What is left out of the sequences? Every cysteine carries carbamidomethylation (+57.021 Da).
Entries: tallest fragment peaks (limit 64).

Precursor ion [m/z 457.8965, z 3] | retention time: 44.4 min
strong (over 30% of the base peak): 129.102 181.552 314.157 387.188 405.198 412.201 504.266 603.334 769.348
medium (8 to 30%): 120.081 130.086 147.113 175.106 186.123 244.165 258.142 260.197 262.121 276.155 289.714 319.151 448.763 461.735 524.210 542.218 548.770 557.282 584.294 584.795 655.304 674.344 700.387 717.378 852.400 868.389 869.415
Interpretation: SSHETLNVVEEK, confident
Elemental formula: C57H94N16O23
Monoisotopic mass: 1370.6678 Da
Bonds covered: 7 of 11
From protein: Band 4.1-like protein 2 (Epb41l2, O70318)
Protein positions: 665-676
Order not shown by the fragments: S1-T5
Interpreted peaks: 147.113 is y1, 276.155 is y2, 405.198 is y3, 504.266 is y4, 603.334 is y5, 717.378 is y6, 542.218 is b5, 655.304 is b6, 769.348 is b7, 548.770 is b10^2, 129.102 is y1-H2O, 130.086 is y1-NH3, 258.142 is y2-H2O, 387.188 is y3-H2O, 524.210 is b5-H2O, 319.151 is b6-H2O^2

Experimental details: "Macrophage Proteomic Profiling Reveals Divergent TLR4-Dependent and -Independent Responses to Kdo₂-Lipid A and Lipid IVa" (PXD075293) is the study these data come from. The sample analysed here came from Mus musculus. Sample details: strain: immortalized bone-marrow-derived macrophages (iBMDM); material: cells; genotype: AOAH knockout; treatment: Pam3CSK4 priming then transfected Kdo2-lipid A (double stimulation); time: 6 h priming then 24 h transfection. The protease here was trypsin. The mass spectrometer used was LTQ Orbitrap Elite, with HCD as the fragmentation method.